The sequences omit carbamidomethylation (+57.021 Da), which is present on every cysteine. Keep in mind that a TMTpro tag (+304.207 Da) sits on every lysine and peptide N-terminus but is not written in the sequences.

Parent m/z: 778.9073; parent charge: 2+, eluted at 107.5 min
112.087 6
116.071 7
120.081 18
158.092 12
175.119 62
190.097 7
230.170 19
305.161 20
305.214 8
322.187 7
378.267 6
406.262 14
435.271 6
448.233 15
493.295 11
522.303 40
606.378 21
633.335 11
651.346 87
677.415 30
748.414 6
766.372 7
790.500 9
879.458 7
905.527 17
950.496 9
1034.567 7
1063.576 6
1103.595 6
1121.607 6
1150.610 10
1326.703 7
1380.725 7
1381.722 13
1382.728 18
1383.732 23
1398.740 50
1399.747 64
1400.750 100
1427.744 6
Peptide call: NLSEVFDCIR, probability 90%
Modifications: only the fixed ones | Formula: C61[13C]7H110N16[15N]2O21S | Theoretical neutral mass: 1555.7989 Da | Intensity explained: 16% | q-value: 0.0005 | Source protein: Kelch-like protein 41 (KLHL41, O60662) | Protein positions: 214-223 | Observed mass: 1555.800 Da | Order not shown by the fragments: N1-E4, V5-D7, C8-I9
Annotation: 175.119 is y1, 448.233 is y3, 748.414 is b4, 158.092 is y1-NH3, 112.087 is Imm-R-NH3, 120.081 is Imm-F, 305.214 is cleaved tag
Probably mixed in: TSLALDESLFR/2 at m/z 778.44, with 322.187 is y2, 435.271 is y3, 493.295 is b2, 522.303 is y4, 606.378 is b3, 651.346 is y5, 677.415 is b4, 766.372 is y6, 790.500 is b5, 879.458 is y7, 905.527 is b6, 950.496 is y8, 1034.567 is b7, 1063.576 is y9, 1121.607 is b8, 1150.610 is y10

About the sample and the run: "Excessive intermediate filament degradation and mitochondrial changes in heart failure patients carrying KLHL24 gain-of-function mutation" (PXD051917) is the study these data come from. Derived from Homo sapiens. The digestion used trypsin. Data were collected with HCD fragmentation on Orbitrap Exploris 480.